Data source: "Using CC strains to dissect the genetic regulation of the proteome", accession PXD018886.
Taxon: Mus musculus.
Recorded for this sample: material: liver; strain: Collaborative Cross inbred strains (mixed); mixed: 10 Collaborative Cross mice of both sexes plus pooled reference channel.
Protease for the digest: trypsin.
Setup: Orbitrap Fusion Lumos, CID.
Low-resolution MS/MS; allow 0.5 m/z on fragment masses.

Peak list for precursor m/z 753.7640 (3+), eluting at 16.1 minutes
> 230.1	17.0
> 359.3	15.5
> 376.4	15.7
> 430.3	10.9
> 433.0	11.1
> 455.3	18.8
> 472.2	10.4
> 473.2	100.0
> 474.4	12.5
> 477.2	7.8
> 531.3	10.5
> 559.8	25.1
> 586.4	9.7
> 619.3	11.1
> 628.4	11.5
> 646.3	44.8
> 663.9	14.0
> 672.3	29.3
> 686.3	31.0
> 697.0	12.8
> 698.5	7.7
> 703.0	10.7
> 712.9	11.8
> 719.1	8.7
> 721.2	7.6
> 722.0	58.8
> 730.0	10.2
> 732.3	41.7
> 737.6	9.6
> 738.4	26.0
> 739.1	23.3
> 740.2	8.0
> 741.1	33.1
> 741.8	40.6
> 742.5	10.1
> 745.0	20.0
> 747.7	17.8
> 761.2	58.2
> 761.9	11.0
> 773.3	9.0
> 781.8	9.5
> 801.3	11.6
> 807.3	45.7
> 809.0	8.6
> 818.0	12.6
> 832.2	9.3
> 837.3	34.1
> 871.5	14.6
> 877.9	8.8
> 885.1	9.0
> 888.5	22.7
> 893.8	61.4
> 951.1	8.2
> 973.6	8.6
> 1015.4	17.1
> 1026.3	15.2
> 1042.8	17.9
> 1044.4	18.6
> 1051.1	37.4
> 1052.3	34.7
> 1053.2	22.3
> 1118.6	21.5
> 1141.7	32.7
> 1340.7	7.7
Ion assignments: [(376.4, "y1"), (473.2, "y2"), (586.4, "y3"), (801.3, "y5"), (888.5, "y6"), (1141.7, "y9"), (807.3, "y11²⁺"), (951.1, "y14²⁺"), (430.3, "b2"), (531.3, "b3"), (646.3, "b4"), (761.2, "b5"), (1118.6, "b6"), (559.8, "b6²⁺"), (686.3, "b9²⁺"), (730.0, "b10²⁺"), (773.3, "b11²⁺"), (837.3, "b12²⁺"), (893.8, "b13²⁺"), (455.3, "y2-H2O"), (871.5, "y6-NH3"), (741.1, "y10-H2O²⁺"), (885.1, "b13-H2O²⁺"), (359.3, "b1 or y1-NH3"), (474.4, "y2 isotope")]
Putative IDs:
  [+229.1629]-EATDDK[+229.1629]PGVSSQLPK[+229.1629], almost certain
Monoisotopic mass: 2258.2727 Da | Precursor error: -1.1 ppm | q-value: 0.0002 | Protein: Zinc finger and BTB domain containing 21 (Zbtb21, E9Q444) | Species: Mus musculus | Measured neutral mass: 2258.270 Da | Order not fixed by the main ion series: P7-V9